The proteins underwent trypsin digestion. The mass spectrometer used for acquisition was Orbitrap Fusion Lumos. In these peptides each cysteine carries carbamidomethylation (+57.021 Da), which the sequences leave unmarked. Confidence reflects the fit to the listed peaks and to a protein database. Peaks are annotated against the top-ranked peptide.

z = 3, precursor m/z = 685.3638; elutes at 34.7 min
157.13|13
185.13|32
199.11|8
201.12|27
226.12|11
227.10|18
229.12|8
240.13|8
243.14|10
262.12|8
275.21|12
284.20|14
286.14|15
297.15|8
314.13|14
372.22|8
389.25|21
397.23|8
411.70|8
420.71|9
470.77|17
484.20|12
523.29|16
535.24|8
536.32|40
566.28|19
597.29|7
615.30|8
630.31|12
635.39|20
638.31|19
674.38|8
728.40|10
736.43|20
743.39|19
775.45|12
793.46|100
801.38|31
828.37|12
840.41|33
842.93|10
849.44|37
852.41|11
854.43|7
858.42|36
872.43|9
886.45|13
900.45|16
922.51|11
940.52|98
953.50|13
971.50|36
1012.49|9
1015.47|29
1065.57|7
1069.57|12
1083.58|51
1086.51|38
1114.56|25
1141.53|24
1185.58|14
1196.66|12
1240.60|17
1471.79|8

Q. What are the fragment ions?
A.
275.21 → y2
389.25 → y3
536.32 → y4
635.39 → y5
736.43 → y6
793.46 → y7
397.23 → y7^2+
940.52 → y8
470.77 → y8^2+
1083.58 → y9
1196.66 → y10
1471.79 → y13
849.44 → y15^2+
229.12 → b2
858.42 → b8
971.50 → b9
1114.56 → b10
372.22 → y3-NH3
775.45 → y7-H2O
922.51 → y8-H2O
1065.57 → y9-H2O
566.28 → b5-NH3
840.41 → b8-H2O
420.71 → b8-H2O^2+
953.50 → b9-H2O
201.12 → a2
199.11 → int PE-CO
227.10 → int PE
243.14 → int NK
262.12 → int FN
314.13 → int PES
615.30 → int PESSTL

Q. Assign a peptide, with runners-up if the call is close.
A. DLKPESSTLE[Methyl]FGTVFNKK
Estimated probability: 90%

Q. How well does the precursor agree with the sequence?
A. The calculated m/z is 685.3650, so the error is -1.8 ppm.

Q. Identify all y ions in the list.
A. y2, y3, y4, y5, y6, y7, y8, y9, y10, y13 and y15.